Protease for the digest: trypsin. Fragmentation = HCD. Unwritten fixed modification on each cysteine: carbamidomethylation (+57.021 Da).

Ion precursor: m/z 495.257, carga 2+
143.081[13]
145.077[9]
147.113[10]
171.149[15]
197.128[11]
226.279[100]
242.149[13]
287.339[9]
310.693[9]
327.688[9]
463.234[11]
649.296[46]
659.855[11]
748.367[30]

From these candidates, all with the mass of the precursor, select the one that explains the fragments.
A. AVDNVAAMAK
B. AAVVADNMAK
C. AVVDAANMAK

Answer: B

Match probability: 99%
Annotation: b2 at 143.08 | y1 at 147.11 | b3 at 242.15 | y4 at 463.23 | y6 at 649.30 | y7 at 748.37